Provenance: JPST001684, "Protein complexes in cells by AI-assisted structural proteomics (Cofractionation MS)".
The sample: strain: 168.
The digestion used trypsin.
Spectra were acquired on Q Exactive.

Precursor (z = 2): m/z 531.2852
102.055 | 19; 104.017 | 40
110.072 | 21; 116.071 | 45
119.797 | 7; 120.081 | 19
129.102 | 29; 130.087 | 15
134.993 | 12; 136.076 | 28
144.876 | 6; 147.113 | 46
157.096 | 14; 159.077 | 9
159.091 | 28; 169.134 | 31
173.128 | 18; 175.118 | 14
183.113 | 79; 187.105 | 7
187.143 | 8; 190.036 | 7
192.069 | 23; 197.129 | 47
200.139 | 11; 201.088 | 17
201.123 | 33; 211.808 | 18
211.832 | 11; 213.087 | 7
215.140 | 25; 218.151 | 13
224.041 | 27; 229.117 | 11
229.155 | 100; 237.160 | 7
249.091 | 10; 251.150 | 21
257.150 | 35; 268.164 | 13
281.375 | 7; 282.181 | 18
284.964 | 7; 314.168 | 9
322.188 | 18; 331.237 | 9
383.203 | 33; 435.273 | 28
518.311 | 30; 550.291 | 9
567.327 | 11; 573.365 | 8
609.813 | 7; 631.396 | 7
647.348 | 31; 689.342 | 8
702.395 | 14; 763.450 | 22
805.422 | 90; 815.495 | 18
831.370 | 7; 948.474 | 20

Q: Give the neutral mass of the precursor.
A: Result 1060.556 Da; calc: (m/z − 1.00728) × 2.

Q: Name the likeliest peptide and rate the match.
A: IE[Methyl]GTPDLFR
Estimated confidence: 90%

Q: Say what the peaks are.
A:
F immonium 120.081
y1 175.118
a2 229.155
b2 257.150
b3 314.168
y2 322.188
y3 435.273
y4 550.291
y5 647.348
y7 805.422
y8 948.474

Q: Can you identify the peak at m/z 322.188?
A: Peak at m/z 322.188, assigned y2: the last 2 residues (FR), charge 1+.

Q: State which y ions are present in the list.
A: y1, y2, y3, y4, y5, y7 and y8.

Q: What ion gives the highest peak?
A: The signal at m/z 229.155 corresponds to a2, namely the first 2 residues (IE), charge 1+, minus CO.